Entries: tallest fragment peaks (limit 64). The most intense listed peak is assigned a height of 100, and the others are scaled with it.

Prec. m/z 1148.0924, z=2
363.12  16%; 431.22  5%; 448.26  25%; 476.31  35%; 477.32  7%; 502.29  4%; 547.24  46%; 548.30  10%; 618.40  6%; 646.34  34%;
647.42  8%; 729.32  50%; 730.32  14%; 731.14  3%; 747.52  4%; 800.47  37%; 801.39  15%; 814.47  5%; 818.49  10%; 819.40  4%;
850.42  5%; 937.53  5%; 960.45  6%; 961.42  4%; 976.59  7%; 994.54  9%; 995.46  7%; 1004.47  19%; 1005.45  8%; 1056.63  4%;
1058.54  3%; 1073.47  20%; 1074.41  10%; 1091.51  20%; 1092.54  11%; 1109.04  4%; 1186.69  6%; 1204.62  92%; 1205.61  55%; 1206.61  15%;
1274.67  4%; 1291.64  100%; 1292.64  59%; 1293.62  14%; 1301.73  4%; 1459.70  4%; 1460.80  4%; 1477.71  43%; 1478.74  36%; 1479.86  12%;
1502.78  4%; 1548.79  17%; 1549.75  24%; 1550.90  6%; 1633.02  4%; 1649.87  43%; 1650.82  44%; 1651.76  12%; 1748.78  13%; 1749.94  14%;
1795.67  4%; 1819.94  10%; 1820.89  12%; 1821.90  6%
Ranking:
1. [Gln->pyro-Glu]-QHNIAVTAWSPLGSGYEAGILK, firm
Mods: cyclisation to pyroglutamate on the N-terminus; Molecular formula: C105H159N27O31; Bond coverage: 12 of 21; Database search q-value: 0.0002; Protein: 9,11-endoperoxide prostaglandin H2 reductase (TCDM_00490, V5BBS9); Residues: 180-201; Residues the ladder does not order: Q1-N3, P11-L12, Y16-K22
Peak annotations:
- b3, 363.12
- a4, 448.26
- b4, 476.31
- b4 M+1, 477.32
- b5, 547.24
- b5 M+1, 548.30
- a6, 618.40
- b6, 646.34
- b6 M+1, 647.42
- b7-H2O, 729.32
- b7, 747.52
- b8-H2O, 800.47
- b8, 818.49
- b8 M+1, 819.40
- y8, 850.42
- y9, 937.53
- y10, 994.54
- y10 M+1, 995.46
- b9, 1004.47
- b9 M+1, 1005.45
- b10-H2O, 1073.47
- b10, 1091.51
- b10 M+1, 1092.54
- y12-H2O, 1186.69
- y12, 1204.62
- y12 M+1, 1205.61
- y13-NH3, 1274.67
- y13, 1291.64
- y13 M+1, 1292.64
- b12, 1301.73
- y14-H2O, 1459.70
- y14, 1477.71
- y14 M+1, 1478.74
- b15, 1502.78
- y15, 1548.79
- y16, 1649.87
- y16 M+1, 1650.82
- y17, 1748.78
- y17 M+1, 1749.94
- y18, 1819.94
- y18 M+1, 1820.89

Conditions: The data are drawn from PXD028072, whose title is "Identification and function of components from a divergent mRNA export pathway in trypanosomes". Source organism: Trypanosoma cruzi Dm28c. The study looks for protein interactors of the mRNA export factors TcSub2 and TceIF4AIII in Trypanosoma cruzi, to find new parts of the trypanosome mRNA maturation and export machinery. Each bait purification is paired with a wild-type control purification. Sample conditions: strain: Dm28c; genotype: wild type. Digested with trypsin. Instrument = LTQ Orbitrap XL ETD. Fragments were measured at unit resolution, so match them within 0.5 m/z.